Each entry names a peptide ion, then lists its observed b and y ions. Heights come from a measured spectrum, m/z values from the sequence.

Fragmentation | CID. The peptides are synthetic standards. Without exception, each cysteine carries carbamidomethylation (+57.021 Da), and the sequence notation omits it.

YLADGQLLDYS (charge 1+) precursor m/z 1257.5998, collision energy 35
463.219[25] b4,
610.308[13] y5,
648.299[76] b6,
761.383[139] b7,
795.388[51] y7,
874.467[253] b8,
910.415[38] y8,
981.452[89] y9,
989.494[493] b9,
1152.557[999] b10

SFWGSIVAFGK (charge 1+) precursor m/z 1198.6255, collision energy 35
351.203[114] y3,
421.187[29] b3,
422.240[471] y4,
478.208[271] b4,
521.308[885] y5,
565.241[71] b5,
634.392[171] y6,
678.325[171] b6,
721.424[200] y7,
777.393[528] b7,
778.446[542] y8,
848.430[714] b8,
964.525[999] y9,
995.499[657] b9,
1052.520[528] b10,
1111.594[86] y10

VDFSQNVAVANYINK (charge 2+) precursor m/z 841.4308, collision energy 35
261.156[40] y2,
362.171[10] b3,
374.240[60] y3,
449.203[20] b4,
537.303[130] y4,
577.262[60] b5,
617.333[10] y11(2+),
651.346[290] y5,
660.849[20] y12(2+),
691.305[90] b6,
722.383[879] y6,
734.383[80] y13(2+),
790.373[340] b7,
791.897[100] y14(2+),
821.452[280] y7,
861.410[130] b8,
892.489[999] y8,
960.479[380] b9,
991.557[170] y9,
1031.516[140] b10,
1105.600[230] y10,
1145.559[70] b11,
1233.659[70] y11,
1308.622[80] b12,
1320.691[70] y12,
1421.706[90] b13,
1535.749[40] b14